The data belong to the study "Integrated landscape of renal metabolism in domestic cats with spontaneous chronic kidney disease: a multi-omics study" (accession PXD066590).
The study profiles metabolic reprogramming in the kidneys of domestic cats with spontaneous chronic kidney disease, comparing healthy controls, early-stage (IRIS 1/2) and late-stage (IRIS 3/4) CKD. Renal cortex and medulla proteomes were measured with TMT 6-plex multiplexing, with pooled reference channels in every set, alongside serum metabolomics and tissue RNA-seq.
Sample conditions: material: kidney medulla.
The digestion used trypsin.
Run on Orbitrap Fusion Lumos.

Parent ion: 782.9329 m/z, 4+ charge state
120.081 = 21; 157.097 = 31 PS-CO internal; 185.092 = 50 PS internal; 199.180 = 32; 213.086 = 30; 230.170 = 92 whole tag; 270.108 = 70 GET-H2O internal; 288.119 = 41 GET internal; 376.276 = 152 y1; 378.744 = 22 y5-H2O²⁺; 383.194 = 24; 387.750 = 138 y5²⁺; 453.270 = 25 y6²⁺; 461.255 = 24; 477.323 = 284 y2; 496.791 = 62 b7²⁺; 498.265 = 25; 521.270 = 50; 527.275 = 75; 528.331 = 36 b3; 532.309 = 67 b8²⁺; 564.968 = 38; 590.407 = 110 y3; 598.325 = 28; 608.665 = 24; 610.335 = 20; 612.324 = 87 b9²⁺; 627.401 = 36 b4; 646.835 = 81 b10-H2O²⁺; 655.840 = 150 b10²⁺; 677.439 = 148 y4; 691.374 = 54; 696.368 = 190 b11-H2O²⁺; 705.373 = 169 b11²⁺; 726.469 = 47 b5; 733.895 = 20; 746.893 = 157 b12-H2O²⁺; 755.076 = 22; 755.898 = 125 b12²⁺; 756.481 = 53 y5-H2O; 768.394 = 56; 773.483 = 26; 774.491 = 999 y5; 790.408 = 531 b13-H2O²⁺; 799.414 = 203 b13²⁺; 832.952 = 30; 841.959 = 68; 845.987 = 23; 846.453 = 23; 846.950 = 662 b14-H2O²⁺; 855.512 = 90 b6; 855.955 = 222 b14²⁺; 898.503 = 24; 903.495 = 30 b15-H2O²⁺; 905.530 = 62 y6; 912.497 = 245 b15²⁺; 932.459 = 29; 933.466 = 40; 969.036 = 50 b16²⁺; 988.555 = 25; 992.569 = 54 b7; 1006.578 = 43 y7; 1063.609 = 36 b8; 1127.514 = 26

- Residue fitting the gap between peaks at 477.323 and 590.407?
  Taking the difference yields 113.084, in agreement with leucine or isoleucine (L/I), residue mass 113.084.

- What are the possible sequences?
  1. [+229.1629]-GLQVVEHAC[+57.0215]SVTSLLLGETMPSITK[+229.1629] | 0.99

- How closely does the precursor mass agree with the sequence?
  A theoretical m/z of 782.9329 puts the error at -0.1 ppm.

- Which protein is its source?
  methylmalonate-semialdehyde dehydrogenase (CoA acylating) (ALDH6A1, A0ABI8AAA9), residues 176 to 200.